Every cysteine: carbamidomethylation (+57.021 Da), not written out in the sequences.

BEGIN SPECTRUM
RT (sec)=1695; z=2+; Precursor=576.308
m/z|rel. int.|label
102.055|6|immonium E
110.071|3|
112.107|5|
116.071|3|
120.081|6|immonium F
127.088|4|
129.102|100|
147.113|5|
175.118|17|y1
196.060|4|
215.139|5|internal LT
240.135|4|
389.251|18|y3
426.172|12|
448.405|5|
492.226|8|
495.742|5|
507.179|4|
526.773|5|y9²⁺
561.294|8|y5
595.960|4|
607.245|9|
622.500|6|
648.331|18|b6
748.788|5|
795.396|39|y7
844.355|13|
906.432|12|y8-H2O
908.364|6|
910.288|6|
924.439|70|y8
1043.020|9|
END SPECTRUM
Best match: VKEFSGDLTR
How sure: 0.99
Modifications: none; Elemental formula: C50H82N14O17; Backbone bonds with an ion: 7 of 9; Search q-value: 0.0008; Neutral mass: 1150.601 Da; Order not fixed by the main ion series: F4-S5, L8-T9

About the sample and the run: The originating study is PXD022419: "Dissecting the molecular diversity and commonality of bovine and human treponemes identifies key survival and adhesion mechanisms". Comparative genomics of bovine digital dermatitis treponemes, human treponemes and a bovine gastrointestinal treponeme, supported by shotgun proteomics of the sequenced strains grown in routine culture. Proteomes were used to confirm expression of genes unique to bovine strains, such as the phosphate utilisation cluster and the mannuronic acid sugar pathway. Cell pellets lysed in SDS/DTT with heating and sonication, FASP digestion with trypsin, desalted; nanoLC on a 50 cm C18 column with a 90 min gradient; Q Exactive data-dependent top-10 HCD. Sample details: organism: Treponema pedis; material: cell pellet. Digested with trypsin. The experiment used Q Exactive as its mass spectrometer.